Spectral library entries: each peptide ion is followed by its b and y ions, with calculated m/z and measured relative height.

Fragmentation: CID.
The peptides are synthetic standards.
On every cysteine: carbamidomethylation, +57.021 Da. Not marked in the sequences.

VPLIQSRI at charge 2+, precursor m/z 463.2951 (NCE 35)
[
413.761	100 [y7++]
503.294	22 [y4+]
616.378	19 [y5+]
729.462	18 [y6+]
375.235	8 [y3+]
397.748	8 [b7++]
197.128	5 [b2+]
310.213	5 [b3+]
423.297	5 [b4+]
826.515	5 [y7+]
551.355	3 [b5+]
365.235	2 [y6++]
794.488	1 [b7+]
]

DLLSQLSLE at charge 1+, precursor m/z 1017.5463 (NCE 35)
[
870.493	100 [b8+]
757.409	56 [b7+]
670.377	38 [b6+]
676.351	11 [y6+]
557.293	8 [b5+]
342.202	5 [b3+]
461.261	5 [y4+]
589.319	5 [y5+]
789.435	3 [y7+]
429.234	2 [b4+]
]

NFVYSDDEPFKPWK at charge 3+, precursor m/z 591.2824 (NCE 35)
[
755.864	100 [y12++]
706.330	37 [y11++]
361.187	11 [b3+]
262.119	8 [b2+]
624.798	6 [y10++]
841.336	5 [b7+]
581.282	3 [y9++]
466.255	2 [y7++]
524.250	2 [b4+]
829.398	1 [y13++]
]

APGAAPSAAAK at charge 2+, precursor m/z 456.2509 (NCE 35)
[
420.732	100 [y10++]
544.309	38 [y6+]
743.405	31 [y9+]
615.346	24 [y7+]
368.193	18 [b5+]
447.256	14 [y5+]
297.156	13 [b4+]
226.119	8 [b3+]
169.097	5 [b2+]
686.383	4 [y8+]
308.177	3 [y7++]
765.389	3 [b10+]
272.658	2 [y6++]
372.206	2 [y9++]
694.352	2 [b9+]
218.150	1 [y2+]
]

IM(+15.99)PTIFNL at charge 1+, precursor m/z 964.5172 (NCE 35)
[
704.398	100 [y6+]
572.311	15 [b5+]
719.380	15 [b6+]
833.423	13 [b7+]
459.227	6 [b4+]
851.433	2 [y7+]
506.297	1 [y4+]
]

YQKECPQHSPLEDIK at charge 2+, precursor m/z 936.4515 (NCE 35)
[
806.857	100 [b13++]
863.399	64 [b14++]
1163.605	60 [y10+]
1612.706	48 [b13+]
1071.468	42 [b8+]
801.435	40 [y7+]
714.403	39 [y6+]
790.891	39 [y13++]
1158.500	37 [b9+]
1323.636	29 [y11+]
854.920	20 [y14++]
549.267	17 [b4+]
709.297	17 [b5+]
1452.679	15 [y12+]
1497.679	15 [b12+]
1368.636	9 [b11+]
1580.774	8 [y13+]
749.343	7 [b12++]
726.843	6 [y12++]
375.224	5 [y3+]
292.129	4 [b2+]
420.224	3 [b3+]
684.822	3 [b11++]
504.266	2 [y4+]
579.753	2 [b9++]
662.322	2 [y11++]
1066.553	2 [y9+]
1725.790	2 [b14+]
582.306	1 [y10++]
617.350	1 [y5+]
938.494	1 [y8+]
]

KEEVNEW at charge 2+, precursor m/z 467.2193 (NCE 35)
[
729.341	100 [b6+]
205.097	47 [y1+]
486.256	30 [b4+]
448.183	26 [y3+]
600.299	15 [b5+]
387.187	14 [b3+]
334.140	9 [y2+]
547.251	9 [y4+]
676.294	9 [y5+]
258.145	4 [b2+]
365.174	3 [b6++]
243.632	1 [b4++]
]

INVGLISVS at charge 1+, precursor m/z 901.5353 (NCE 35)
[
796.493	100 [b8+]
610.392	34 [b6+]
497.308	16 [b5+]
697.424	15 [b7+]
674.408	6 [y7+]
575.340	3 [y6+]
384.224	2 [b4+]
518.318	2 [y5+]
788.451	2 [y8+]
]

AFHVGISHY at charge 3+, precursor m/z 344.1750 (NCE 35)
[
480.240	100 [y8++]
406.706	26 [y7++]
338.177	20 [y6++]
406.172	17 [y3+]
425.222	11 [b8++]
182.081	8 [y1+]
356.172	6 [b3+]
576.278	6 [y5+]
313.176	4 [b6++]
519.256	4 [y4+]
260.132	3 [y4++]
512.262	3 [b5+]
219.113	2 [b2+]
228.124	2 [b4++]
256.634	2 [b5++]
675.346	2 [y6+]
203.590	1 [y3++]
356.692	1 [b7++]
]

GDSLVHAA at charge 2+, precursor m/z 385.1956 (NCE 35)
[
397.219	100 [y4+]
597.336	35 [y6+]
373.172	29 [b4+]
298.151	25 [y3+]
472.240	15 [b5+]
173.056	14 [b2+]
299.171	14 [y6++]
510.303	11 [y5+]
260.088	7 [b3+]
609.299	6 [b6+]
356.685	5 [y7++]
161.092	3 [y2+]
680.336	3 [b7+]
305.153	2 [b6++]
340.672	1 [b7++]
]

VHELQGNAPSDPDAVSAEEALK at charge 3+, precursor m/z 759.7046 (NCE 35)
[
714.846	100 [y14++]
849.421	68 [b8+]
565.290	65 [y11++]
747.388	65 [y7+]
1129.573	36 [y11+]
716.329	30 [b14++]
1148.533	30 [b11+]
574.770	25 [b11++]
846.457	24 [y8+]
750.365	18 [y15++]
660.356	14 [y6+]
778.384	14 [b7+]
835.897	11 [y17++]
589.319	10 [y5+]
607.320	10 [b5+]
917.494	10 [y9+]
623.297	9 [b12++]
1066.000	8 [b21++]
809.379	7 [b16++]
1033.506	7 [b10+]
680.810	5 [b13++]
1009.458	5 [b20++]
1032.521	5 [y10+]
1428.685	5 [y14+]
425.214	4 [b8++]
460.277	4 [y4+]
1244.600	4 [y12+]
479.261	3 [b4+]
844.897	3 [b17++]
899.926	3 [y18++]
366.177	2 [b3+]
516.764	2 [y10++]
664.341	2 [b6+]
973.940	2 [b19++]
1245.586	2 [b12+]
1331.633	2 [y13+]
331.234	1 [y3+]
807.386	1 [y16++]
909.419	1 [b18++]
]

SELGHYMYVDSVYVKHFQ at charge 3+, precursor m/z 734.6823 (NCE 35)
[
821.430	100 [y6+]
1028.485	68 [b17++]
936.941	65 [y15++]
822.374	50 [b14++]
839.900	48 [y13++]
993.483	41 [y16++]
658.367	39 [y5+]
908.430	31 [y14++]
981.413	28 [b8+]
559.299	27 [y4+]
504.269	26 [y8++]
411.219	24 [y6++]
641.774	20 [b11++]
431.204	19 [y3+]
758.369	19 [y12++]
920.499	19 [y7+]
692.848	18 [y11++]
1195.509	18 [b10+]
691.308	16 [b12++]
687.310	15 [b6+]
818.350	13 [b7+]
1080.482	13 [b9+]
294.145	12 [y2+]
598.258	12 [b10++]
1007.531	12 [y8+]
561.783	11 [y9++]
524.246	10 [b5+]
1282.541	10 [b11+]
611.317	9 [y10++]
1122.558	9 [y9+]
460.753	7 [y7++]
540.745	7 [b9++]
954.951	7 [b16++]
1381.609	7 [b12+]
330.166	5 [b3+]
772.840	5 [b13++]
491.210	4 [b8++]
886.422	4 [b15++]
262.627	3 [b5++]
217.082	2 [b2+]
387.187	2 [b4+]
1221.626	2 [y10+]
1384.690	2 [y11+]
1643.741	2 [b14+]
1058.004	1 [y17++]
]